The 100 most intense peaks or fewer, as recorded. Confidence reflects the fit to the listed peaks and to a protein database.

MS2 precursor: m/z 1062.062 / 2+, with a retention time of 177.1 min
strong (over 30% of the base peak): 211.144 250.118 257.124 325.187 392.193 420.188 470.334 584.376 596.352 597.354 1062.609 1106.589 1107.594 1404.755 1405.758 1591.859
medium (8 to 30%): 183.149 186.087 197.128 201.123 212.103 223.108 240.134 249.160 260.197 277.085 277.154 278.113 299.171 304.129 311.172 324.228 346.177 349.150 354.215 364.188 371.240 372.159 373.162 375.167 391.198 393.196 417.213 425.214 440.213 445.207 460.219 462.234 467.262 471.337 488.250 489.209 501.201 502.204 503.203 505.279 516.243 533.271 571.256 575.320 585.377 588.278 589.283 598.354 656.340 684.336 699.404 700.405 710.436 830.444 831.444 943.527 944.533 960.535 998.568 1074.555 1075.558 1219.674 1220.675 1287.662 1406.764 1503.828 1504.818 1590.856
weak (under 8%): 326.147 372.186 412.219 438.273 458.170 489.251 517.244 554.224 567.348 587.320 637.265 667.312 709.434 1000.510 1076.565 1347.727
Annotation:
* 260.20 = y2 +LK
* 470.33 = y4 +PL
* 584.38 = y5 +N
* 699.40 = y6 +D
* 830.44 = y7 +M
* 943.53 = y8 +L
* 1106.59 = y9 +Y
* 1219.67 = y10 +I
* 1347.73 = y11 +Q
* 1404.76 = y12 +G
* 1503.83 = y13 +V
* 1590.86 = y14 +S
* 257.12 = b3 +AAN
* 420.19 = b4 +Y
* 533.27 = b5 +L
* 567.35 = y5-NH3
* 516.24 = b5-NH3
* 1000.51 = b10-NH3
* 392.19 = a4
* 505.28 = a5
* 299.17 = int GQI
* 324.23 = int PLL
* 325.19 = int NPL
* 346.18 = int YLS-H2O
* 349.15 = int ANY
* 364.19 = int YLS
* 372.19 = int SVGQ
* 391.20 = int NYL
* 438.27 = int NPLL
* 440.21 = int DNPL
* 458.17 = int MDNP
* 462.23 = int ANYL
* 393.20 = a4 13C
* 471.34 = y4 13C
* 585.38 = y5 13C
* 700.41 = y6 13C
* 831.44 = y7 13C
* 944.53 = y8 13C
* 1107.59 = y9 13C
* 1220.68 = y10 13C
* 1405.76 = y12 13C
* 1406.76 = y12 13C2
* 1591.86 = y14 13C
Assignment: AANYLSVGQIYLMDNPLLK, probability 99%
PTMs: none
Elemental formula: C97H155N23O28S
Matched intensity: 55%
Cleavages seen: 14 of 18
Protein match: Probable phosphoketolase (CT1524, Q8KCA0)
Organism: Chlorobaculum tepidum
Measured neutral mass: 2122.109 Da
Stretches of unproven order: A1-N3, P16-L17, L18-K19

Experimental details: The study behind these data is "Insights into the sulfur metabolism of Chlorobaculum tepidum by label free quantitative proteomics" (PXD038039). Taxon: Chlorobaculum tepidum TLS. Recorded for this sample: material: whole cell lysate; time: 20 hours post incubation. Enzyme: trypsin. The technique used to fragment the peptides was HCD.